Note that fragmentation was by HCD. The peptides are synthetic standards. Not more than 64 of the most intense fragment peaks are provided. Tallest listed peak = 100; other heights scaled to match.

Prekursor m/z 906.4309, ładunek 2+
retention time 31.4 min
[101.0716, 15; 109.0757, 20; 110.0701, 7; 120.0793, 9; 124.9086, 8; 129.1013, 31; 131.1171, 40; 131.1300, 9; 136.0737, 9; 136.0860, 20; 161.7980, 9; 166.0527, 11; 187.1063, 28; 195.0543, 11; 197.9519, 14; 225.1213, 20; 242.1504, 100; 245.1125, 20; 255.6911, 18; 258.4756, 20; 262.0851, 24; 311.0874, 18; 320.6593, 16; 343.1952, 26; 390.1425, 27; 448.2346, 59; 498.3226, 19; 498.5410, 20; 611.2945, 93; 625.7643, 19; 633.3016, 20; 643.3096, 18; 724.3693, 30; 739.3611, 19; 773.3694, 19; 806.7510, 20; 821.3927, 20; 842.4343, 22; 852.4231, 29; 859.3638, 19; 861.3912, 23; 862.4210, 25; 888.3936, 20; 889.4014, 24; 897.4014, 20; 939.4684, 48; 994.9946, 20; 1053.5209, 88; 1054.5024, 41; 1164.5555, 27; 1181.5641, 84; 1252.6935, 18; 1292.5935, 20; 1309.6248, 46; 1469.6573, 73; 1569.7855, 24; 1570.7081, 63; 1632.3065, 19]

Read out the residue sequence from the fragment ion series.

Precursor record: m/z 906.4309 | charge 2+ | neutral mass 1810.847 Da.

The y series is read from the C-terminus and starts from water plus a proton (19.018):
y(n) 448.2346: +429.2168 = an unresolved gap
y(n) 611.2945: +163.0599 = Y
y(n) 724.3693: +113.0748 = L/I
y(n) 852.4231: +128.0538 = Q
y(n) 939.4684: +87.0453 = S
y(n) 1053.5209: +114.0525 = N
y(n) 1181.5641: +128.0432 = Q
y(n) 1309.6248: +128.0607 = Q
y(n) 1469.6573: +160.0325 = C(+57.02)
y(n) 1570.7081: +101.0508 = T
Mass difference, last y ion to MH+: 241.15 = possibly L/I + Q (order not shown)

For the b series, read from the N-terminus and start from a proton (1.007):
b2 242.1504: +241.1431 = possibly L/I + Q (order not shown)
b3 343.1952: +101.0448 = T

These steps get as far as [241.1431]TC(+57.02)QQNSQLY[429.2168], leaving the gaps open. L stands for leucine or isoleucine, which have the same mass.

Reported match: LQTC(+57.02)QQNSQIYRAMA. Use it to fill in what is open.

241.1431 = LQ (calculated 241.143)
429.2168 = RAMA (calculated 429.216)
Total: 1810.845 Da calculated, 1810.847 Da from the precursor.

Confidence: almost certain, 99%
Fragment ions:
101.0716 immonium Q
136.0737 immonium Y
225.1213 b2-NH3
242.1504 b2
262.0851 TC(+57.02) internal
343.1952 b3
390.1425 QTC(+57.02) internal
448.2346 y4
611.2945 y5
724.3693 y6
852.4231 y7
939.4684 y8
1053.5209 y9
1164.5555 y10-NH3
1181.5641 y10
1292.5935 y11-NH3
1309.6248 y11
1469.6573 y12
1570.7081 y13